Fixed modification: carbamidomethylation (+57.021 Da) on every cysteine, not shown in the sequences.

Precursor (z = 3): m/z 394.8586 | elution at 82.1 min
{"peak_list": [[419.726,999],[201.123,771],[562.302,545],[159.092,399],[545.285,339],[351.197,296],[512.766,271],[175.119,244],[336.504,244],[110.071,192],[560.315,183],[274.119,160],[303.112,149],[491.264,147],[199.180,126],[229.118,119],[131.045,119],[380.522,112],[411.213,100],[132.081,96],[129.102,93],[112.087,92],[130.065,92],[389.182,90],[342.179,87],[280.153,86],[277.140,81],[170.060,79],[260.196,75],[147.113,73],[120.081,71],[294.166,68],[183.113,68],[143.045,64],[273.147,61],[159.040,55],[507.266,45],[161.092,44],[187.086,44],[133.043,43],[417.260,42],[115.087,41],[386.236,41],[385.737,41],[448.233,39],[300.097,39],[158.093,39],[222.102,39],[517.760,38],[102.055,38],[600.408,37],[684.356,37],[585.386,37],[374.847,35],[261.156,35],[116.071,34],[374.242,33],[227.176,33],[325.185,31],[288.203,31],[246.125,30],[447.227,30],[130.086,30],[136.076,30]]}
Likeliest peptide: (carb)-N(deam)WHRPCLR
Probability: 99%
Modifications: carbamylation on the N-terminus and deamidation on N1; Molecular formula: C50H75N19O13S; Calculated mass: 1181.5512 Da; Precursor error: +2.3 ppm; Backbone bonds with an ion: 7 of 7; From protein: Cysteine-rich protein 3 (CRIP3, Q6Q6R5); Residues: 143-150
Fragment assignments: immonium H (110.071); immonium R-NH3 (112.087); a1 (131.045); immonium C(cam) (133.043); y1-NH3 (158.093); b1 (159.040); immonium W (159.092); y1 (175.119); y4++ (273.147); y6+++ (280.153); y2 (288.203); int. HR (294.166); y7+++ (342.179); y5++ (351.197); precursor-NH3+++ (389.182); y6-NH3++ (411.213); y6++ (419.726); y3 (448.233); y7++ (512.766); y4 (545.285); y5-NH3 (684.356)

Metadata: The sample material stems from Homo sapiens. Experimental condition: material: cell line; strain: SNU119. Protein cleavage by trypsin. Fragmentation type: HCD.